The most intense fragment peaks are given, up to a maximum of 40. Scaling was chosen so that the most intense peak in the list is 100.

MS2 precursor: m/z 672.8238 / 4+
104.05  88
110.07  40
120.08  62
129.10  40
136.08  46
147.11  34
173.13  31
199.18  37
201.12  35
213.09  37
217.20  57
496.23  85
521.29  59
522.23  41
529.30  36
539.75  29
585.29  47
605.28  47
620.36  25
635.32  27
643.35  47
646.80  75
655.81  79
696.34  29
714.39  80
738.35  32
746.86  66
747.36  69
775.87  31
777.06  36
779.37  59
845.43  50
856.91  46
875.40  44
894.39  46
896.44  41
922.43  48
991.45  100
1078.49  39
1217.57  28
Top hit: RTATVGGAMMGSTHIYDMSTVMSRK
Probability: 90%
Next best: none close
Calculated mass: 2687.2652 Da
Share of listed intensity explained: 38%
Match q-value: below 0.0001
Protein: Splicing factor 3B subunit 2 (Sf3b2, Q3UJB0)
Position in protein: 774-798
Order not shown by the fragments: R1-V5, G11-I15, Y16-D17, M18-T20, M22-R24
Fragment matches:
Imm-M: 104.05
Imm-H: 110.07
y1-H2O: 129.10
Imm-Y: 136.08
y1: 147.11
y4: 521.29
b5: 529.30
y5: 620.36
b7: 643.35
b8: 714.39
y13-H2O^2: 775.87
b9: 845.43
y15^2: 856.91
b17^2: 875.40
y16^2: 922.43
y10: 1217.57

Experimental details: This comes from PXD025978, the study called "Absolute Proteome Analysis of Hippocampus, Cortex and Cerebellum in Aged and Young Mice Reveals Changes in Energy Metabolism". The analysed material came from Mus musculus. Experimental condition: strain: C57BL/10J; extract: SDS lysate, MED FASP LysC and trypsin digest. Protein cleavage by trypsin. Instrument: Q Exactive HF (fragmentation by HCD).